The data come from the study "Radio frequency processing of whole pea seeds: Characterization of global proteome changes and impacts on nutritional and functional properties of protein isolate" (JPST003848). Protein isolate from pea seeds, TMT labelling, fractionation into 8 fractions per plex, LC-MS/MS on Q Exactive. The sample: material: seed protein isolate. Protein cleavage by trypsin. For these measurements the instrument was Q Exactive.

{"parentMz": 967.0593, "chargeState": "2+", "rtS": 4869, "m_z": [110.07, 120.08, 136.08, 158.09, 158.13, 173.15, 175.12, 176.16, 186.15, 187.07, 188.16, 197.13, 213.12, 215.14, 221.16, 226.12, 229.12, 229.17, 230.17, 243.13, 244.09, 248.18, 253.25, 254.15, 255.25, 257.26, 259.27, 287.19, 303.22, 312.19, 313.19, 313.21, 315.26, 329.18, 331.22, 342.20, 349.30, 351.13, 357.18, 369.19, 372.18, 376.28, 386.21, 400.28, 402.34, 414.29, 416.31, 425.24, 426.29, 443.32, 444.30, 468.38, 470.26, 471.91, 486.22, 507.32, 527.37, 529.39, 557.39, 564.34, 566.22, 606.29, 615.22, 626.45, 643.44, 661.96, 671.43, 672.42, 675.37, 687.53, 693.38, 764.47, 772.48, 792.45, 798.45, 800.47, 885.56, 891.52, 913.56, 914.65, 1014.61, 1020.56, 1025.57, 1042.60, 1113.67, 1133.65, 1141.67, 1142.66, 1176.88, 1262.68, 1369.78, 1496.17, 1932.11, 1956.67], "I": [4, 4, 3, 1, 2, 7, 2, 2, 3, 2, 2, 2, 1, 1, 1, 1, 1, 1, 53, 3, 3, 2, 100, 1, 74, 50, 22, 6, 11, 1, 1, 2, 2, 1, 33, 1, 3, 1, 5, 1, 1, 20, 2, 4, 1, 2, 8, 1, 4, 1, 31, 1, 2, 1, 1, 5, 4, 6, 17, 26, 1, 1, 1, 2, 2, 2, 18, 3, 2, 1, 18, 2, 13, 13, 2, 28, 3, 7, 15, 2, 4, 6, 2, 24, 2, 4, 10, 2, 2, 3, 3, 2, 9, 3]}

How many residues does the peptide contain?
The peptide is 13 residues long.

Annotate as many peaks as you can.
230.17 -> cleaved tag | 331.22 -> b(1)+ | 444.30 -> b(2)+ | 800.47 -> b(5)+ | 564.34 -> y(3)+ | 1042.60 -> b(7)+ | 376.28 -> y(1)+ | 671.43 -> b(4)+ | 693.38 -> y(4)+ | 557.39 -> b(3)+ | 913.56 -> b(6)+ | 792.45 -> y(5)+ | 772.48 -> a(5)+ | 303.22 -> a(1)+ | 1141.67 -> b(8)+ | 416.31 -> a(2)+ | 891.52 -> y(6)+ | 529.39 -> a(3)+ | 1020.56 -> y(7)+ | 357.18 -> int(LNE) | 507.32 -> y(2)+ | 426.29 -> b(2)-H2O+ | 1133.65 -> y(8)+ | 243.13 -> int(EL) | 244.09 -> int(NE) | 1262.68 -> y(9)+ | 885.56 -> a(6)+ | 1369.78 -> b(10)+ | 1025.57 -> b(7)-NH3+ | 1113.67 -> a(8)+ | 470.26 -> int(LLNE) | 675.37 -> y(4)-H2O+ | 643.44 -> a(4)+ | 187.07 -> int(EG) | 372.18 -> int(ELE) | 342.20 -> int(LEV) | 486.22 -> int(NELE) | 229.12 -> int(EV) | 215.14 -> int(EL-CO)

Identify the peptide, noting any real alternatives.
(tmt)-TLLNELEVVEGMK(tmt)
Posterior probability: 99%

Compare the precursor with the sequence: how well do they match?
We calculate m/z 967.0576, so the error is +1.7 ppm.

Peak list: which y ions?
y1, y2, y3, y4, y5, y6, y7, y8 and y9.

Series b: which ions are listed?
b1, b2, b3, b4, b5, b6, b7, b8 and b10.

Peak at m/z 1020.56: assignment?
m/z 1020.56 corresponds to y(7)+, i.e. the last 7 residues (EVVEGMK), charge 1+.